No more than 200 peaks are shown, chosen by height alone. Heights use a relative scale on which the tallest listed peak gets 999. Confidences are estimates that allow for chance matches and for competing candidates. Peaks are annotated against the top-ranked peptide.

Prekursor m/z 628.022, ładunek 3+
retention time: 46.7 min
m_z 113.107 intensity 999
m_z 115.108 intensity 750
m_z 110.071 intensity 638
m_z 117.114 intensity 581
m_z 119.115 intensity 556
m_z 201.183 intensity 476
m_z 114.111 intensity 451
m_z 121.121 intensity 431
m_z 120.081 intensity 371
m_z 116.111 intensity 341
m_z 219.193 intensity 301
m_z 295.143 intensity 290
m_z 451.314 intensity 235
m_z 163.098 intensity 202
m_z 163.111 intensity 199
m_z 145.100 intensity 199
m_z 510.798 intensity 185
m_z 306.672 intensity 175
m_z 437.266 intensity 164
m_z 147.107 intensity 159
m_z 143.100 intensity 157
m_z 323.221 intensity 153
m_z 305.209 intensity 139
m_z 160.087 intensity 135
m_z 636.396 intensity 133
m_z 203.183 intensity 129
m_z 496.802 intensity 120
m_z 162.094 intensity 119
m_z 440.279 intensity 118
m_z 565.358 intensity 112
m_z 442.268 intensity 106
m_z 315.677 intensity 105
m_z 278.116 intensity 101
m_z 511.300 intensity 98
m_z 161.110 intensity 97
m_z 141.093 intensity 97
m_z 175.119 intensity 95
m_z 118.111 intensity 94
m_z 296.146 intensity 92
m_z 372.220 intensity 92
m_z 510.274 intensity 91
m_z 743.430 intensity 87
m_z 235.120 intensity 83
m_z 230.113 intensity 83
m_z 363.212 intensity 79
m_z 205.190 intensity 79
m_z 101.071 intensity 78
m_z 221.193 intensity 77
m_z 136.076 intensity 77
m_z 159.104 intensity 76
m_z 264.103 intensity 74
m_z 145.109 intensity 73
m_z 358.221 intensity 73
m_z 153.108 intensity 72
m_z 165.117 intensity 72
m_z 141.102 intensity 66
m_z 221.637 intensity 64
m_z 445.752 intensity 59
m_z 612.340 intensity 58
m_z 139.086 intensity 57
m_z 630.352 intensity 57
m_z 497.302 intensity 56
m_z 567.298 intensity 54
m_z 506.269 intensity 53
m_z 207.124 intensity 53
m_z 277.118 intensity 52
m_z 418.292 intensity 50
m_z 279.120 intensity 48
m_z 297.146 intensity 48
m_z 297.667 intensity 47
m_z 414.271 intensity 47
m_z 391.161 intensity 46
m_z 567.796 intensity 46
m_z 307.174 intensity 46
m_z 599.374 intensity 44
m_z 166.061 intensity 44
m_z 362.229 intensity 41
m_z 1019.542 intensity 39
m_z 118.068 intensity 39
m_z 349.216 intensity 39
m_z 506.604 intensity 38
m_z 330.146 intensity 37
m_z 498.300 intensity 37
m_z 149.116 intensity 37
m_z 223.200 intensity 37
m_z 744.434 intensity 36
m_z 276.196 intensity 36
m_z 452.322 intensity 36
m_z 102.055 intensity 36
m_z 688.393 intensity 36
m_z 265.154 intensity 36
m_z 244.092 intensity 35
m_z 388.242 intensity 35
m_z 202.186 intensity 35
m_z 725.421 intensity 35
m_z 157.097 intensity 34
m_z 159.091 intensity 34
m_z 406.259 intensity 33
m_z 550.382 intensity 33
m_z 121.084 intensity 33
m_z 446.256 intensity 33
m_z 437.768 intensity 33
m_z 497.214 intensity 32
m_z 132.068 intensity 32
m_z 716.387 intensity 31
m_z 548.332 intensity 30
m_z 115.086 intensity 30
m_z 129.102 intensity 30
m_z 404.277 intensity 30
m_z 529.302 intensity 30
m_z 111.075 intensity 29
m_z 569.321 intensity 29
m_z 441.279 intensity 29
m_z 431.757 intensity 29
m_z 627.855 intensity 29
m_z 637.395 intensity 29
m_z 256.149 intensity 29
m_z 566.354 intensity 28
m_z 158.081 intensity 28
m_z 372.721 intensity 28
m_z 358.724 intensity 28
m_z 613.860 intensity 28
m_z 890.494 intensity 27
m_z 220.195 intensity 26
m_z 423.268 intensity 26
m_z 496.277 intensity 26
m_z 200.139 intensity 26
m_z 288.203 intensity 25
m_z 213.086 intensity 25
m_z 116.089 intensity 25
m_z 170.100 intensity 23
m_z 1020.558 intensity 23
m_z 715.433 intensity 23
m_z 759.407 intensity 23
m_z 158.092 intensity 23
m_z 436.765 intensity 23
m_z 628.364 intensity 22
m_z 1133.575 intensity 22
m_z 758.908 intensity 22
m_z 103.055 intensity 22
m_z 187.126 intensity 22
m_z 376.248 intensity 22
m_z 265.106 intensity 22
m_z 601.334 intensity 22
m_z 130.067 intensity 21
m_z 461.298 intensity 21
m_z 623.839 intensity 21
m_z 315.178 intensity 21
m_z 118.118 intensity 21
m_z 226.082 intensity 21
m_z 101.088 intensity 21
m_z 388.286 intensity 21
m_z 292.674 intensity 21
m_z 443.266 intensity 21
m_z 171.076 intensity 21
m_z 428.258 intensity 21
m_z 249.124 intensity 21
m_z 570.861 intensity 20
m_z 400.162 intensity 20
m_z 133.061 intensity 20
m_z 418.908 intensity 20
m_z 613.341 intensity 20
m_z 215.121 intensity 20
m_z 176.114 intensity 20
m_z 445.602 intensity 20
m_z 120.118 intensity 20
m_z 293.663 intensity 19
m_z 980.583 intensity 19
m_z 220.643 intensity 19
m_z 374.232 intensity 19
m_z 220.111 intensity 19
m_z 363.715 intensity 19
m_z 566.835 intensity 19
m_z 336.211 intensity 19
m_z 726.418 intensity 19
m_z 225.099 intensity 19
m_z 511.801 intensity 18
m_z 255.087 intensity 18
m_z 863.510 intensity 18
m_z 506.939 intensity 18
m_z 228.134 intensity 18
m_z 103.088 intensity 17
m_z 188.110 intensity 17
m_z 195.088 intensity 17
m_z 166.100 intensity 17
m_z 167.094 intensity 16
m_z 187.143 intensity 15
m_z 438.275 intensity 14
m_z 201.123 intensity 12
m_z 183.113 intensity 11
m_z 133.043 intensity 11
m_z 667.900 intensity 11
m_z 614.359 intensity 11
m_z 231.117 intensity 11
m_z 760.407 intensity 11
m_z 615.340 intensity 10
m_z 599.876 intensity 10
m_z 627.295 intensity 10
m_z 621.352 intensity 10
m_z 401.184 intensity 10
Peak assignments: 102.055 imm E, 110.071 imm H, 111.075 imm H+i, 113.107 tag reporter, 114.111 tag reporter, 115.108 tag reporter, 116.111 tag reporter, 117.114 tag reporter, 118.111 tag reporter, 118.118 tag reporter, 119.115 tag reporter, 120.118 tag reporter, 121.121 tag reporter, 221.637 b1(2+), 256.149 b2-18(2+), 265.154 b2(2+), 305.209 tag ion, 306.672 b3-18(2+), 307.174 b3-18(2+)+i, 315.677 b3(2+), 363.212 b4-18(2+), 363.715 b4-18(2+)+i, 372.220 b4(2+), 372.721 b4(2+)+i, 391.161 int. FEN, 414.271 a1, 442.268 b1, 445.752 b5(2+), 446.256 b5(2+)+i, 451.314 y1, 510.274 b6(2+), 529.302 b2, 548.332 y2-17, 565.358 y2, 567.298 b7(2+), 567.796 b7(2+)+i, 612.340 b3-18, 613.341 b3-18+i, 623.839 b8(2+), 630.352 b3, 636.396 y3, 637.395 y3+i, 715.433 a4, 725.421 b4-18, 726.418 b4-18+i, 743.430 b4, 744.434 b4+i, 863.510 y5, 890.494 b5, 1019.542 b6, 1133.575 b7
Peptide matches:
* (itraq8)-HSTIFENLANK(itraq8), probability 0.99
PTMs: an iTRAQ 8-plex tag on the N-terminus and an iTRAQ 8-plex tag on K11
Elemental formula: C70[13C]14H136N22[15N]2O24
Explained intensity: 48%
Cleavages seen: 10 of 10
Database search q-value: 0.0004
From protein: Serotransferrin (TF, P02787)
Measured neutral mass: 1881.044 Da
Stretches of unproven order: none

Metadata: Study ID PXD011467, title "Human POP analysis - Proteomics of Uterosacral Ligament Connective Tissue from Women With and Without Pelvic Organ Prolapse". In terms of species, the sample is from Homo sapiens. Sample details: material: uterosacral ligament connective tissue. Peptides were generated by digestion with trypsin. The instrument used was Q Exactive.